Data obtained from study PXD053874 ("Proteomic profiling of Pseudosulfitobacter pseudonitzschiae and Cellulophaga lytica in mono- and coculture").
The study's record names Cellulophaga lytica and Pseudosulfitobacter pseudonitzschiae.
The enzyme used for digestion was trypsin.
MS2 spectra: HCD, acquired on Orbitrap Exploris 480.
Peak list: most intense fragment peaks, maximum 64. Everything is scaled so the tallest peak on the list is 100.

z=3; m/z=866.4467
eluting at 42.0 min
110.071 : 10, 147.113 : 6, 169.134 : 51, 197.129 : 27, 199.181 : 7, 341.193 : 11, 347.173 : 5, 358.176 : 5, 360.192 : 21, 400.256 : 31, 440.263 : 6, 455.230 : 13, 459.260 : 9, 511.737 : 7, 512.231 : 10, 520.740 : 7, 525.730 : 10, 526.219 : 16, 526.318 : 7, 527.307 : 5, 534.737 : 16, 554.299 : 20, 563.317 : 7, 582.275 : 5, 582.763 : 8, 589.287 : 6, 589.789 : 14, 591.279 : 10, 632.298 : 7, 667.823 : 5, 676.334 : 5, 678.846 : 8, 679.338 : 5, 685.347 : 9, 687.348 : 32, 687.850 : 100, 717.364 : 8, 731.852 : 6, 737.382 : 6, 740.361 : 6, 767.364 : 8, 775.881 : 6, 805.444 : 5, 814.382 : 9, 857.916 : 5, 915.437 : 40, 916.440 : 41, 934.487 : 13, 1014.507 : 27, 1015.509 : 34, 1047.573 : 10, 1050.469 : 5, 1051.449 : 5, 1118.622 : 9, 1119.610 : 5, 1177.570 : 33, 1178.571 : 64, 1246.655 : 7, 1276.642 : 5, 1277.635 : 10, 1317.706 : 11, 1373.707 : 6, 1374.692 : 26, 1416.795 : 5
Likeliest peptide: QAFWHSSSHIVAQAIEELYPGVK [99%]
Formula: C120H177N31O34; Calculated mass: 2596.3074 Da; Error: +4.2 ppm; Bond coverage: 12 of 22; Protein: Threonine--tRNA ligase (thrS, F0RHF8); Position in protein: 69-91; Species: Cellulophaga lytica; Order taken from the database: Q1-F3, W4-H9, E17-L18, P20-V22
Assigned peaks:
110.071 : 10 immonium H, 147.113 : 6 y1+, 169.134 : 51 unassigned, 197.129 : 27 unassigned, 199.181 : 7 unassigned, 341.193 : 11 unassigned, 347.173 : 5 b3+, 358.176 : 5 unassigned, 360.192 : 21 unassigned, 400.256 : 31 y4+, 440.263 : 6 unassigned, 455.230 : 13 unassigned, 459.260 : 9 unassigned, 511.737 : 7 unassigned, 512.231 : 10 unassigned, 520.740 : 7 unassigned, 525.730 : 10 b9-H2O++, 526.219 : 16 b9-NH3++, 526.318 : 7 unassigned, 527.307 : 5 unassigned, 534.737 : 16 b9++, 554.299 : 20 unassigned, 563.317 : 7 y5+, 582.275 : 5 b10-H2O++, 582.763 : 8 b10-NH3++, 589.287 : 6 unassigned, 589.789 : 14 unassigned, 591.279 : 10 b10++, 632.298 : 7 b11-NH3++, 667.823 : 5 b12-NH3++, 676.334 : 5 b12++, 678.846 : 8 unassigned, 679.338 : 5 unassigned, 685.347 : 9 unassigned, 687.348 : 32 unassigned, 687.850 : 100 unassigned, 717.364 : 8 unassigned, 731.852 : 6 b13-NH3++, 737.382 : 6 unassigned, 740.361 : 6 b13++, 767.364 : 8 b14-NH3++, 775.881 : 6 b14++, 805.444 : 5 y7+, 814.382 : 9 unassigned, 857.916 : 5 unassigned, 915.437 : 40 unassigned, 916.440 : 41 unassigned, 934.487 : 13 y8+, 1014.507 : 27 unassigned, 1015.509 : 34 unassigned, 1047.573 : 10 y9+, 1050.469 : 5 unassigned, 1051.449 : 5 b9-NH3+, 1118.622 : 9 y10+, 1119.610 : 5 unassigned, 1177.570 : 33 unassigned, 1178.571 : 64 unassigned, 1246.655 : 7 y11+, 1276.642 : 5 unassigned, 1277.635 : 10 unassigned, 1317.706 : 11 y12+, 1373.707 : 6 unassigned, 1374.692 : 26 unassigned, 1416.795 : 5 unassigned